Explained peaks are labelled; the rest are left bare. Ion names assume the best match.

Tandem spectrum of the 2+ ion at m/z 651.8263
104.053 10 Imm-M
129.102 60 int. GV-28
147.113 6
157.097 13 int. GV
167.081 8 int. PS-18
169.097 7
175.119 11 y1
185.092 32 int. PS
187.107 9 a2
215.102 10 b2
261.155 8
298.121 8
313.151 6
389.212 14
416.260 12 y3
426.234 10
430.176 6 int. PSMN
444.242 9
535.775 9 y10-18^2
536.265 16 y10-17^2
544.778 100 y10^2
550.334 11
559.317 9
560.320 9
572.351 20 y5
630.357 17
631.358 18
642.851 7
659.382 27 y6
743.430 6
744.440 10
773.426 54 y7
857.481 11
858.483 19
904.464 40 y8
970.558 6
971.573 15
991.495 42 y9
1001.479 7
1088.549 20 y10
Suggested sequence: VDPSMNSGVQIR [confident, 99%]
PTMs: none
Theoretical neutral mass: 1301.6398 Da
Precursor error: -1.3 ppm
Intensity explained: 70%
Precursor neutral mass: 1301.638 Da

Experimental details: Taxonomy: Maribacter sp. MAR_2009_72. Experimental condition: strain: MAR_2009_72 (DSM 29384); material: cells; medium: HaHa_100V with 0.3 g/L casamino acids; treatment: galactose; dose: 2 g/L; time: harvest at OD600 0.25. Protease: trypsin. How were the spectra acquired? On Q Exactive HF, using HCD.